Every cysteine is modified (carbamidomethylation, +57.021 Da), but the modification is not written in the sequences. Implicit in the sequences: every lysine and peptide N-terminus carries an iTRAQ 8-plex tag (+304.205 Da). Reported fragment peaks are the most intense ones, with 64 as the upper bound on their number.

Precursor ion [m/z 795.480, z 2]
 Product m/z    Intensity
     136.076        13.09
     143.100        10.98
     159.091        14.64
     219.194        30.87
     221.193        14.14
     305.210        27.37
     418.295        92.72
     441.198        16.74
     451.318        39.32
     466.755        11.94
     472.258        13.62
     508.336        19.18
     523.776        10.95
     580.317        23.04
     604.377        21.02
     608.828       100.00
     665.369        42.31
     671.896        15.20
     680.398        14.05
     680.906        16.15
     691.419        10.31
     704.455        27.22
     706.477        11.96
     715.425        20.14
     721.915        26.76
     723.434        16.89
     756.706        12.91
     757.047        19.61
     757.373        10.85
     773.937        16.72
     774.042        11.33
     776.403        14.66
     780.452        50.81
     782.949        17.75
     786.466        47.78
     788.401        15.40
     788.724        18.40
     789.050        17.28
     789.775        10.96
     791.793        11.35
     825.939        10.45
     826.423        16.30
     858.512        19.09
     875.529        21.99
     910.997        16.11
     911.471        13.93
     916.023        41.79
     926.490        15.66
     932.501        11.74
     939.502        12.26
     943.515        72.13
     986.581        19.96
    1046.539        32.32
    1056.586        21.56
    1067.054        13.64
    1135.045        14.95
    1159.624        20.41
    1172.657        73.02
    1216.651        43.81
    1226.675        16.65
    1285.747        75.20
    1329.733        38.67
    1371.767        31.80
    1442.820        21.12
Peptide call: IWSLATYK, 99%
Molecular formula: C62[13C]14H120N16[15N]2O18
Protein's organism: Phaeodactylum tricornutum
Peak identities: [(136.076, "imm(Y)"), (159.091, "imm(W)"), (305.210, "tag ion"), (418.295, "b1"), (451.318, "y1"), (604.377, "b2"), (715.425, "y3"), (786.466, "y4"), (875.529, "b5"), (986.581, "y6"), (1172.657, "y7")]

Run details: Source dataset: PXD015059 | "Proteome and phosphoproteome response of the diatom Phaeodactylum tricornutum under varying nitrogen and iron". Material from Phaeodactylum tricornutum was analysed. Digestion protease: trypsin. Data were collected on LTQ Orbitrap Velos.